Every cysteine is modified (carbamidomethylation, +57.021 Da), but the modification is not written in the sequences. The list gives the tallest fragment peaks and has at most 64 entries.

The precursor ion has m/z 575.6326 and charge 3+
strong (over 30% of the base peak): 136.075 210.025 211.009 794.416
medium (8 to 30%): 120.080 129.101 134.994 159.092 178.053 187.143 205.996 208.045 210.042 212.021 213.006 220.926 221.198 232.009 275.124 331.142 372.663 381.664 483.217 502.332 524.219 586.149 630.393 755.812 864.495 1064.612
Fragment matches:
120.08 → immonium F
275.12 → b(2)
331.14 → b(5)++
372.66 → b(6)-H2O++
381.66 → b(6)++
502.33 → y(4)
524.22 → internal-HRDD
630.39 → y(5)
794.42 → y(13)++
864.50 → y(7)
1064.61 → y(9)
Proposed sequence: HHRDDTVSFQTLLR (confidence 99%)
Elemental formula: C74H117N25O23; Error: +0.3 ppm; Share of listed intensity explained: 35%; Precursor neutral mass: 1723.876 Da

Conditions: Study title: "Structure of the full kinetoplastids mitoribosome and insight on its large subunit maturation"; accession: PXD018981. Species in the dataset: Leishmania tarentolae and Trypanosoma cruzi cruzi. Protease used: trypsin. Data acquired on Q Exactive.